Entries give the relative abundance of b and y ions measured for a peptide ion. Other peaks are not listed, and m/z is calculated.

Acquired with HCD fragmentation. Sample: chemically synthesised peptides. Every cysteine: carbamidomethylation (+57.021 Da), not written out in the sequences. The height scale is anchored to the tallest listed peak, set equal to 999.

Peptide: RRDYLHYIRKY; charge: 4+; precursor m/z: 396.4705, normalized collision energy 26
182.081 (int. 989) y1
214.622 (int. 198) b3++
281.152 (int. 236) b6+++
290.184 (int. 55) y4++
296.154 (int. 99) b4++
310.176 (int. 56) y2
335.507 (int. 39) b7+++
352.696 (int. 330) b5++
371.716 (int. 417) y5++
421.225 (int. 999) b6++
425.235 (int. 41) b9+++
440.245 (int. 75) y6++
466.277 (int. 207) y3
467.934 (int. 120) b10+++
502.757 (int. 554) b7++
578.319 (int. 60) y8++
579.361 (int. 429) y4
704.384 (int. 25) b5
742.425 (int. 333) y5

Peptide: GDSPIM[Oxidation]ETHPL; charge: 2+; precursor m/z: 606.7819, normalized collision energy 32
173.056 (int. 125) b2
229.155 (int. 837) y2
260.088 (int. 117) b3
357.140 (int. 59) b4
366.214 (int. 120) y3
428.715 (int. 78) y7++
467.261 (int. 67) y4
470.225 (int. 41) b5
477.242 (int. 999) y8++
520.758 (int. 89) y9++
596.304 (int. 210) y5
743.339 (int. 695) y6
847.350 (int. 18) b8
856.423 (int. 254) y7
953.476 (int. 260) y8
984.409 (int. 52) b9
1040.508 (int. 19) y9

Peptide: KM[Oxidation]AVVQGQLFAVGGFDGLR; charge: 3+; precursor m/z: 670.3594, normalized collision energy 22
175.119 (int. 39) y1
288.203 (int. 13) y2
337.189 (int. 21) b6++
345.224 (int. 40) y3
410.719 (int. 106) y8++
429.729 (int. 137) b8++
446.238 (int. 135) y9++
446.243 (int. 135) b4
460.251 (int. 46) y4
486.271 (int. 284) b9++
519.772 (int. 112) y10++
545.312 (int. 105) b5
559.805 (int. 246) b10++
576.314 (int. 40) y11++
595.324 (int. 528) b11++
607.320 (int. 68) y5
640.343 (int. 27) y12++
644.858 (int. 208) b12++
673.368 (int. 178) b13++
673.370 (int. 178) b6
721.363 (int. 999) y7
732.883 (int. 28) y14++
820.431 (int. 396) y8
858.450 (int. 139) b8
891.468 (int. 342) y9
971.534 (int. 127) b9
1038.537 (int. 192) y10
1118.603 (int. 48) b10
1151.621 (int. 37) y11
1189.640 (int. 57) b11

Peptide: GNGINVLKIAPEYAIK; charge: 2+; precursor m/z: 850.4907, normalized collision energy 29
147.113 (int. 995) y1
229.093 (int. 375) b3
260.197 (int. 519) y2
331.234 (int. 198) y3
494.297 (int. 469) y4
555.289 (int. 379) b6
668.373 (int. 209) b7
679.906 (int. 294) y12++
685.377 (int. 224) b13++
720.393 (int. 999) y6
720.896 (int. 225) b14++
791.430 (int. 782) y7
904.514 (int. 925) y8
909.552 (int. 363) b9
980.589 (int. 551) b10
1032.609 (int. 859) y9
1145.693 (int. 752) y10
1358.804 (int. 356) y12
1440.785 (int. 402) b14

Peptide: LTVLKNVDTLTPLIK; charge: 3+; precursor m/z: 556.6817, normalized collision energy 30
147.113 (int. 171) y1
187.144 (int. 496) y3++
215.139 (int. 477) b2
260.197 (int. 137) y2
314.207 (int. 59) b3
373.281 (int. 31) y3
427.292 (int. 38) b4
470.334 (int. 438) y4
492.790 (int. 23) b9++
557.329 (int. 999) y10++
571.381 (int. 380) y5
621.377 (int. 469) y11++
648.382 (int. 31) b12++
677.919 (int. 281) y12++
684.465 (int. 163) y6
727.453 (int. 439) y13++
777.977 (int. 433) y14++
785.513 (int. 291) y7
883.525 (int. 105) b8
900.540 (int. 274) y8
984.572 (int. 101) b9
999.608 (int. 57) y9
1113.651 (int. 221) y10

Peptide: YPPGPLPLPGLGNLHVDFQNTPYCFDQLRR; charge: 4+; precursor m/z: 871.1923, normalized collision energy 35
175.119 (int. 353) y1
261.123 (int. 578) b2
286.685 (int. 308) y4++
358.176 (int. 51) b3
415.198 (int. 68) b4
497.748 (int. 27) y7++
572.363 (int. 312) y4
625.334 (int. 138) b6
627.806 (int. 86) y9++
678.330 (int. 44) y10++
687.390 (int. 47) y5
699.330 (int. 180) y16+++
735.351 (int. 83) y11++
794.047 (int. 42) y19+++
799.381 (int. 85) y12++
831.741 (int. 44) y20+++
835.471 (int. 89) b8
850.748 (int. 51) y21+++
872.915 (int. 458) y13++
883.099 (int. 848) y22+++
920.794 (int. 50) y23+++
930.428 (int. 496) y14++
953.145 (int. 88) y24+++
979.963 (int. 461) y15++
989.545 (int. 41) b10
994.489 (int. 41) y7
1048.492 (int. 362) y16++
1074.549 (int. 122) y28+++
1190.566 (int. 178) y19++
1275.619 (int. 112) y21++
1324.145 (int. 684) y22++
1324.652 (int. 999) b24++
1380.687 (int. 85) y23++

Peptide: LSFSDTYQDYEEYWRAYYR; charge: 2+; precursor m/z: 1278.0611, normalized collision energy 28
175.119 (int. 88) y1
338.182 (int. 30) y2
501.246 (int. 27) y3
572.283 (int. 67) y4
651.298 (int. 31) b6
749.841 (int. 367) y10++
814.362 (int. 23) b7
942.420 (int. 19) b8
952.916 (int. 31) y13++
1003.439 (int. 999) y14++
1057.447 (int. 233) b9
1077.526 (int. 86) y7
1178.003 (int. 25) y17++
1206.569 (int. 94) y8
1498.675 (int. 184) y10

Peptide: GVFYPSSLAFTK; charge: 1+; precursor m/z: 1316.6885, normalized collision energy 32
248.160 (int. 75) y2
304.166 (int. 381) b3
395.229 (int. 140) y3
466.266 (int. 281) y4
467.229 (int. 68) b4
579.350 (int. 140) y5
666.382 (int. 148) y6
738.346 (int. 57) b7
850.467 (int. 999) y8
851.430 (int. 56) b8
922.467 (int. 99) b9
1013.530 (int. 176) y9
1069.535 (int. 76) b10
1160.599 (int. 77) y10

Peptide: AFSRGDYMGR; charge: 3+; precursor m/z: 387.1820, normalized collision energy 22
175.119 (int. 18) y1
182.094 (int. 2) y3++
219.113 (int. 47) b2
232.140 (int. 43) y2
263.626 (int. 6) y4++
363.181 (int. 62) y3
427.701 (int. 10) y7++
471.217 (int. 999) y8++
526.244 (int. 28) y4
544.751 (int. 439) y9++
634.294 (int. 16) b6
698.293 (int. 9) y6
797.358 (int. 19) b7

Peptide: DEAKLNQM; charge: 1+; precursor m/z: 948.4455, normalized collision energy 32
245.077 (int. 493) b2
278.117 (int. 97) y2
316.114 (int. 371) b3
444.209 (int. 309) b4
557.293 (int. 999) b5
633.339 (int. 248) y5
671.336 (int. 372) b6
704.376 (int. 202) y6
799.394 (int. 160) b7

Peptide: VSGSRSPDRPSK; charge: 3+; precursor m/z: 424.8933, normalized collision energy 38
147.113 (int. 241) y1
331.198 (int. 175) y3
487.299 (int. 152) y4
543.786 (int. 370) y10++
587.302 (int. 999) y11++
699.378 (int. 162) y6
786.410 (int. 265) y7